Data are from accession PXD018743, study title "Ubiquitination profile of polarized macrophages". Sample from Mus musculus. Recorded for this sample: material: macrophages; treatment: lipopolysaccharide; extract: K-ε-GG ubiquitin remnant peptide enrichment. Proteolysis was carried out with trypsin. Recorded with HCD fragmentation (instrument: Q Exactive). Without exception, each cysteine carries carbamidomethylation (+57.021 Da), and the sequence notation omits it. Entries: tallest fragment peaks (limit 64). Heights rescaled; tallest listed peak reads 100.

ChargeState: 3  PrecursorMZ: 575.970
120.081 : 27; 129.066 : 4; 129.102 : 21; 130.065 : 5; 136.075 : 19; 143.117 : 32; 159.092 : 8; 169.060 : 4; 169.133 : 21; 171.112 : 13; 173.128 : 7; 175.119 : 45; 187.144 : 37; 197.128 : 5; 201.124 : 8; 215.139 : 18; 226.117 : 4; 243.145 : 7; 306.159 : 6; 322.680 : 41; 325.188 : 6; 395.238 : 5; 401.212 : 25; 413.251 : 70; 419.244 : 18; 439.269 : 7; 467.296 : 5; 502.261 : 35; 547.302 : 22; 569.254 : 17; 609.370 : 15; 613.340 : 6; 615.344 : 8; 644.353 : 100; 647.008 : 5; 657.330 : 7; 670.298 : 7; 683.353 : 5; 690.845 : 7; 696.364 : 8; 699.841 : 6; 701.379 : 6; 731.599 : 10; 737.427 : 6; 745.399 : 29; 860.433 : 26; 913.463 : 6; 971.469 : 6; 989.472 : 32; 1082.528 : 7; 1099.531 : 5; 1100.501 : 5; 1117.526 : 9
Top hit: GLK(+114.04)PVQEDTPQLMR
Est. probability: 99%
Modified residues: a diglycine remnant of ubiquitin on K3
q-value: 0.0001
Observed mass: 1724.888 Da
Fragment matches: 143.117 [a_2], 169.133 [int(PV-CO)], 171.112 [b_2], 175.119 [y_1], 197.128 [int(PV)], 226.117 [int(PQ)], 306.159 [y_2], 322.680 [y_5 2+], 325.188 [int(PVQ)], 395.238 [b_3-H2O], 413.251 [b_3], 419.244 [y_3], 439.269 [int(K(+114.04)PV)], 547.302 [y_4], 569.254 [int(PVQED)], 609.370 [b_5], 644.353 [y_5], 657.330 [y_11 2+], 737.427 [b_6], 745.399 [y_6], 860.433 [y_7], 971.469 [y_8-H2O], 989.472 [y_8], 1099.531 [y_9-H2O], 1100.501 [y_9-NH3], 1117.526 [y_9]